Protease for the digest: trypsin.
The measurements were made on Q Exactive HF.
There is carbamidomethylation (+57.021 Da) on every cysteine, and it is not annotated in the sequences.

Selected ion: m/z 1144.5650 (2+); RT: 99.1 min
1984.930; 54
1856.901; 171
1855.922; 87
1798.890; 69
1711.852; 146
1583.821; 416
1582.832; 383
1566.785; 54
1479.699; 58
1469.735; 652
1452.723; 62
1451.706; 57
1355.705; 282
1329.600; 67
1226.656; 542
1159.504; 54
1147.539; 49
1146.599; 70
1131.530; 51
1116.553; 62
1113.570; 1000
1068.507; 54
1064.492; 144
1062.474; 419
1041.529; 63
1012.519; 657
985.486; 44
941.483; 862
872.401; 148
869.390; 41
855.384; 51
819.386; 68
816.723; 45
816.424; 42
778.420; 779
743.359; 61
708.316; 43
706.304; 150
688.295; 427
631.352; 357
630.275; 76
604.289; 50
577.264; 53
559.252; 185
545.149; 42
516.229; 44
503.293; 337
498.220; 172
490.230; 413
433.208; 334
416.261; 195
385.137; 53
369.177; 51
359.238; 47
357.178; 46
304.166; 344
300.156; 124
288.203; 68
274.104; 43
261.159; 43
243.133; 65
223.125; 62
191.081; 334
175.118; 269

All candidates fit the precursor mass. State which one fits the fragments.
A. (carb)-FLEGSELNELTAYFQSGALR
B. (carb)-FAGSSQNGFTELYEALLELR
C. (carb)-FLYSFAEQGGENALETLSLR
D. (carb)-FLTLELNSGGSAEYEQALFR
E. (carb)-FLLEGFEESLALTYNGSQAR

A, which is (carb)-FLEGSELNELTAYFQSGALR.

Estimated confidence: 90%
Peaks accounted for:
y1 175.12
b1 191.08
internal LE 243.13
internal EGS 274.10
y2 288.20
internal LEG 300.16
b2 304.17
internal ELN 357.18
y3 359.24
y4 416.26
b3 433.21
b4 490.23
y5 503.29
b5-H2O 559.25
b5 577.26
y6 631.35
b6-H2O 688.30
b6 706.30
y7 778.42
b7 819.39
y8 941.48
y9 1012.52
b9 1062.47
y10 1113.57
y11 1226.66
y12 1355.71
y13-NH3 1452.72
y13 1469.74
y14 1582.83
y15 1711.85
y16 1798.89
y17 1855.92